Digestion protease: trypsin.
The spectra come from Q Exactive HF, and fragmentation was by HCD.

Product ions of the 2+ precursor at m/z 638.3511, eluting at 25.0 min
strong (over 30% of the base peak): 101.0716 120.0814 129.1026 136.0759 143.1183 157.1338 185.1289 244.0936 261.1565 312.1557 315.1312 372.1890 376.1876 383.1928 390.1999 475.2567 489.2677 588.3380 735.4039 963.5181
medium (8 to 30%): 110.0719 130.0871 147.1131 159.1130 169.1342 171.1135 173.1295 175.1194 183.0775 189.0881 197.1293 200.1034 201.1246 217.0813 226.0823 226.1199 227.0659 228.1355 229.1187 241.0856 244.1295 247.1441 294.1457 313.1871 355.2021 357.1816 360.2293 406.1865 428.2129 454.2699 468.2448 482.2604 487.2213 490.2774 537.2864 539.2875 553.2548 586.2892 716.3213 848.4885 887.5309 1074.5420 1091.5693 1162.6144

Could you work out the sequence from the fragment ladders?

The precursor's neutral mass is 1274.688 Da, given m/z 638.3511 and charge 2+.

Here is the y series, read from the C-terminus and starting from water plus a proton (19.018):
y1 147.1131: +128.0953 = K
y2 261.1565: +114.0434 = N
y3 390.1999: +129.0434 = E
y4 489.2677: +99.0678 = V
y5 588.3380: +99.0703 = V
y6 735.4039: +147.0659 = F
y7 848.4885: +113.0846 = L/I
y8 963.5181: +115.0296 = D
y9 1091.5693: +128.0512 = Q
y10 1162.6144: +71.0451 = A
Delta mass, final y ion to intact peptide (MH+): 113.08 = L/I

The b series is read from the N-terminus and starts from a proton (1.007):
b2 185.1289: +184.1216 = a gap (could be A + L/I, in either order)
b3 313.1871: +128.0582 = Q
b4 428.2129: +115.0258 = D

The matching sequence is IAQDIFVVENK, which has a calculated mass of 1274.687 Da. Note that the steps do not separate L from I.

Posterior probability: 99%
Ion assignments:
- imm. Q, 101.0716
- imm. F, 120.0814
- y1-H2O, 129.1026
- y1-NH3, 130.0871
- y1, 147.1131
- a2, 157.1338
- b2, 185.1289
- int(AQ), 200.1034
- int(DI-CO), 201.1246
- int(DI), 229.1187
- int(QD), 244.0936
- y2-NH3, 244.1295
- int(FV), 247.1441
- y2, 261.1565
- b3, 313.1871
- int(AQD), 315.1312
- int(IFV), 360.2293
- y3-H2O, 372.1890
- int(DIF), 376.1876
- y3, 390.1999
- b4, 428.2129
- int(DIFV), 475.2567
- y8^2+, 482.2604
- y4, 489.2677
- y9-H2O^2+, 537.2864
- y5, 588.3380
- y6, 735.4039
- y7, 848.4885
- y8, 963.5181
- y9-NH3, 1074.5420
- y9, 1091.5693
- y10, 1162.6144